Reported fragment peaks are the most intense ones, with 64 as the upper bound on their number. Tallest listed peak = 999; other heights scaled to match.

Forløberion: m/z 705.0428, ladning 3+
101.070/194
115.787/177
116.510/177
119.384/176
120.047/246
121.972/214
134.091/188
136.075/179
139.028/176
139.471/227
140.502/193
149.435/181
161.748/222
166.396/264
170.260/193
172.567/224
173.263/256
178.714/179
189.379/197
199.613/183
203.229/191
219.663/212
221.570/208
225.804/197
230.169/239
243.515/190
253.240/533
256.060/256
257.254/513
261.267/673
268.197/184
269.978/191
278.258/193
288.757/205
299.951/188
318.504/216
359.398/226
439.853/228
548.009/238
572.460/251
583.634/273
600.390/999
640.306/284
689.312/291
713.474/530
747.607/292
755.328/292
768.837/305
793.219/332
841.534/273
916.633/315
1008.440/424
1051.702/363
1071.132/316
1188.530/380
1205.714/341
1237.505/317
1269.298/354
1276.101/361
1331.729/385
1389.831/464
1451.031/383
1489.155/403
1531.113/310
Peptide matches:
1) (+229.16)-VLASIQEIQFDTYSGGR (0.90)
Modified residues: a TMT 6/10/11-plex tag on the N-terminus; Precursor error: +0.5 ppm; Explained intensity: 16%; Bonds covered: 5 of 16; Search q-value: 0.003; Neutral mass: 2112.107 Da; Order taken from the database: V1-S4, E7-F10, T12-R17
Fragment matches: Q immonium = 101.070, Y immonium = 136.075, cleaved tag = 230.169, b4+ = 600.390, y6+ = 640.306, b5+ = 713.474, y7+ = 755.328, b6+ = 841.534

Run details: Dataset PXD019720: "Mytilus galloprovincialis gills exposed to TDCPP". Species of origin: Mytilus galloprovincialis. Sample details: run type: fraction series; material: gills; mixed conditions: control, solvent control (acetone) and TDCPP 10 µg/L at 7 and 28 days; extract: high pH reversed-phase peptide fraction; fraction: fraction 5. The protease used was trypsin. These spectra were measured on LTQ Orbitrap Elite.